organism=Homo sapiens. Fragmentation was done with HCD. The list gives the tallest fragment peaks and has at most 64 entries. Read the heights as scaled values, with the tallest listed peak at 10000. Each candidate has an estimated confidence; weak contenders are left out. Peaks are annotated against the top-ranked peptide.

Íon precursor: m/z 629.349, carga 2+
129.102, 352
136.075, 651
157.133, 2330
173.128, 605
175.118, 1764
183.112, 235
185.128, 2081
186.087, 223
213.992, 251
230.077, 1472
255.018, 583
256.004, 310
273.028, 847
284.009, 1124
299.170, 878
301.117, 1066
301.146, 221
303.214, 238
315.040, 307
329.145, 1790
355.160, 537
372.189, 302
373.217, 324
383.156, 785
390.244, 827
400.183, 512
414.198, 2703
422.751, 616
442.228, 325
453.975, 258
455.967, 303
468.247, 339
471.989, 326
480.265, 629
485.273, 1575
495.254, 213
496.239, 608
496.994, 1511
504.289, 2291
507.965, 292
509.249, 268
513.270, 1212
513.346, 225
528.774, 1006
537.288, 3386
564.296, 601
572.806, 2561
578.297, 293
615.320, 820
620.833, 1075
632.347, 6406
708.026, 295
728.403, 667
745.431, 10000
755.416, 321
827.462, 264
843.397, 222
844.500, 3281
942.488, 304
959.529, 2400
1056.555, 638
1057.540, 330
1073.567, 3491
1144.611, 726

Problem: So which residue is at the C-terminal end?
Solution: Arginine, R.

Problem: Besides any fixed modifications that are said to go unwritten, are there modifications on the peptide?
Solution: No modifications to list.

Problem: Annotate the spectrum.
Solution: 157.133 (a2+) | 175.118 (y1+) | 185.128 (b2+) | 186.087 (internal-AN) | 230.077 (internal-ND) | 299.170 (b3+) | 301.117 (internal-AND) | 303.214 (y2+) | 329.145 (internal-NDV) | 373.217 (y6++) | 390.244 (y3+) | 400.183 (internal-ANDV) | 414.198 (b4+) | 422.751 (y7++) | 442.228 (internal-NDVI) | 480.265 (y8++) | 485.273 (a5+) | 495.254 (b5-H2O+) | 496.239 (b5-NH3+) | 504.289 (y4+) | 513.270 (b5+) | 528.774 (y9-NH3++) | 537.288 (y9++) | 564.296 (y10-NH3++) | 572.806 (y10++) | 615.320 (y5-NH3+) | 620.833 (prec-NH3++) | 632.347 (y5+) | 728.403 (y6-NH3+) | 745.431 (y6+) | 844.500 (y7+) | 959.529 (y8+) | 1073.567 (y9+) | 1144.611 (y10+)

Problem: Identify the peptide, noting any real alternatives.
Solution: LANDVIQNSKR (confidence 99%)

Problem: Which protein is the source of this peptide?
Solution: Regulation of nuclear pre-mRNA domain-containing protein 1B (RPRD1B, Q9NQG5), residues 62 to 72; number of other genes with the same peptide: 1.

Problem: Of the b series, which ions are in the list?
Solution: b2, b3, b4 and b5.

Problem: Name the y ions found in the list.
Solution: y1, y2, y3, y4, y5, y6, y7, y8, y9 and y10.